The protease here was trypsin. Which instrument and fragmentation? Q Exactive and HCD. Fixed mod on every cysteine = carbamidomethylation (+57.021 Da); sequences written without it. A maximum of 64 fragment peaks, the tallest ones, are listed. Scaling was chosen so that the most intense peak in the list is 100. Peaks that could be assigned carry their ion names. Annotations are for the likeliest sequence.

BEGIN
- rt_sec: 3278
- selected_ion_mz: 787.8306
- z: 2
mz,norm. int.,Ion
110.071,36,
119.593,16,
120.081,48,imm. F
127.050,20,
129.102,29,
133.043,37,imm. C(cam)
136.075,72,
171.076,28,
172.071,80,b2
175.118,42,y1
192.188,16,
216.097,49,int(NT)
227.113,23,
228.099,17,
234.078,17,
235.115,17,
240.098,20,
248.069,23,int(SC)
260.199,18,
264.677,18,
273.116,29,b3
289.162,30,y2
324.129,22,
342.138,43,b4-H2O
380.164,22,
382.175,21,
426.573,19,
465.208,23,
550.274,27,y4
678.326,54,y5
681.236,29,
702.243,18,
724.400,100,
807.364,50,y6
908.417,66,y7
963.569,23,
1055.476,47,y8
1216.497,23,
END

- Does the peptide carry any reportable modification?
  Nope.

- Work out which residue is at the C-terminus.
  Arginine [R].

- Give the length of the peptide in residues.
  13 amino acid residues.

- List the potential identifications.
  GNTSCFTEQNFNR
Probability: 0.99

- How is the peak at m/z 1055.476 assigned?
  m/z 1055.476 is y8: the last 8 residues (FTEQNFNR), charge 1+.

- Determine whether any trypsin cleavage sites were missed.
  Zero missed sites.

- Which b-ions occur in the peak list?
  b2 and b3.

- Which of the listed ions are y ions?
  y1, y2, y4, y5, y6, y7 and y8.